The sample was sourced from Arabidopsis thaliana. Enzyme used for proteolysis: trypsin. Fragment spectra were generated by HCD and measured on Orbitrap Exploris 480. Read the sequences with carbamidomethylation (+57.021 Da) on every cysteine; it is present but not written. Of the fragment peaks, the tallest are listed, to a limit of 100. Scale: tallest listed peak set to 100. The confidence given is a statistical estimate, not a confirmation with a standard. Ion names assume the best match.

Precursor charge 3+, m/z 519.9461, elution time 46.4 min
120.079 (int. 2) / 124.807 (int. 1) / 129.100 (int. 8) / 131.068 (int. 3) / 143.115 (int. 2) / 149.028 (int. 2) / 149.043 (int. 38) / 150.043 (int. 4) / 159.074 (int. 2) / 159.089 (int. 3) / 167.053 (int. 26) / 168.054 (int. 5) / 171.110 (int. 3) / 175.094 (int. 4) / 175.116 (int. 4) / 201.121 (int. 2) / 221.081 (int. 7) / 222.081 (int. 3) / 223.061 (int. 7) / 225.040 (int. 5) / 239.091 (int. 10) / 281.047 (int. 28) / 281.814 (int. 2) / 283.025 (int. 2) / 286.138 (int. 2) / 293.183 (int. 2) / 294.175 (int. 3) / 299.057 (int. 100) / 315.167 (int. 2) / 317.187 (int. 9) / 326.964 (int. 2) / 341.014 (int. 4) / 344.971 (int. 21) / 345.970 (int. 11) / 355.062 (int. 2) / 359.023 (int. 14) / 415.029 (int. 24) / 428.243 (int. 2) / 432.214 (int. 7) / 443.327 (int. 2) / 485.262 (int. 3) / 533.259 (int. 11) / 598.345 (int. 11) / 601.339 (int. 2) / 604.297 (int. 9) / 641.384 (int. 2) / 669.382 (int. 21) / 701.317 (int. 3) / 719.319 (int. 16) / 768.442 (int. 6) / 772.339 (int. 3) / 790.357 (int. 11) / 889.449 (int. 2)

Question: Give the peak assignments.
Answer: 175.116 (y1 +R), 317.187 (y3 +AA), 432.214 (y4 +D), 533.259 (y5 +T), 604.297 (y6 +A), 719.319 (y7 +D), 790.357 (y8 +A), 428.243 (b4), 485.262 (b5 +G), 598.345 (b6 +I), 669.382 (b7 +A), 768.442 (b8 +V), 701.317 (y7-H2O), 772.339 (y8-H2O), 641.384 (a7)

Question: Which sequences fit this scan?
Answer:
- KADIGIAVADATDAAR	secure

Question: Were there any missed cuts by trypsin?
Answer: The number of missed sites is 1: after K1.